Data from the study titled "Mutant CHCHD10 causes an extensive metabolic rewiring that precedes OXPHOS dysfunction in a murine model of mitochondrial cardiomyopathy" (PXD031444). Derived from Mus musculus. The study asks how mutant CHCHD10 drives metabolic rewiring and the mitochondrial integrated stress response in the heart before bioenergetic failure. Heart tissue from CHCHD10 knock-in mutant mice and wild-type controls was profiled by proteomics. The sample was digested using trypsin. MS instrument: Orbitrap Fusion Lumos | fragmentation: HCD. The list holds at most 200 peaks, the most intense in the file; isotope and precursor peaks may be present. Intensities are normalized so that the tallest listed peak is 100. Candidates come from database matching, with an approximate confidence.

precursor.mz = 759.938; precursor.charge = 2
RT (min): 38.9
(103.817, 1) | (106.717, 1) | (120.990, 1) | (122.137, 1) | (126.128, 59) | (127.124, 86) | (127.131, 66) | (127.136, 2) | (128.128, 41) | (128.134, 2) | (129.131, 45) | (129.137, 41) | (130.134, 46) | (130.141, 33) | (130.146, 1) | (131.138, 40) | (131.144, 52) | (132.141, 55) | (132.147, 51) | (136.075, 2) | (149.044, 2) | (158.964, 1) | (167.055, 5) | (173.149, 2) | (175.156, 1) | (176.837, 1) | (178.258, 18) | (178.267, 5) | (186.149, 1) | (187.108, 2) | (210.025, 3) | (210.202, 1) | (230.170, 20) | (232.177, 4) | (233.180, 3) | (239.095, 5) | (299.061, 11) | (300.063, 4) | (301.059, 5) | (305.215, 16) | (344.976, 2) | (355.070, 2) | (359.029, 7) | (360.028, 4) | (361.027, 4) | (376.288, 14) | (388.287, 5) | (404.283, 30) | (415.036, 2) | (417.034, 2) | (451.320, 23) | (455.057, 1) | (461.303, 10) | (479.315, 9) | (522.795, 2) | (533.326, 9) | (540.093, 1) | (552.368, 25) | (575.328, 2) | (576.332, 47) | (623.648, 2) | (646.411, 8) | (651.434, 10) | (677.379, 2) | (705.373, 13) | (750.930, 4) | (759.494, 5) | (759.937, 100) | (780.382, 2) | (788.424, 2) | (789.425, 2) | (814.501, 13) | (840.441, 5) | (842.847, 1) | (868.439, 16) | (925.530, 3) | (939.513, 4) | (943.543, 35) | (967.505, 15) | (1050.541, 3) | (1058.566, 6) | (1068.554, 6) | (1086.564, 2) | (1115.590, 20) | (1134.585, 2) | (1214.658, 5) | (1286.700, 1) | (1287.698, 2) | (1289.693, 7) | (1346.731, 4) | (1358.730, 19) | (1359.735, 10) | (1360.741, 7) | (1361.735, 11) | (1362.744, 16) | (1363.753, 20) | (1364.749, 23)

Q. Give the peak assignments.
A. 126.128 reporter; 127.124 reporter; 127.131 reporter; 127.136 reporter; 128.128 reporter; 128.134 reporter; 129.131 reporter; 129.137 reporter; 130.134 reporter; 130.141 reporter; 130.146 reporter; 131.138 reporter; 131.144 reporter; 132.141 reporter; 132.147 reporter; 136.075 imm(Y); 305.215 whole tag; 376.288 a1; 404.283 b1; 451.320 y1; 461.303 b2; 552.368 y2; 576.332 b3; 651.434 y3; 677.379 a4; 705.373 b4; 750.930 p-18^2; 759.937 p^2; 814.501 y4; 840.441 a5; 868.439 b5; 925.530 y5-18; 939.513 a6; 943.543 y5; 967.505 b6; 1050.541 b7-18; 1058.566 y6; 1068.554 b7; 1115.590 y7

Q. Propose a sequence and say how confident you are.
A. (tmtpro)-VGN(deam)EYVTK(tmtpro)
Assignment confidence: 99%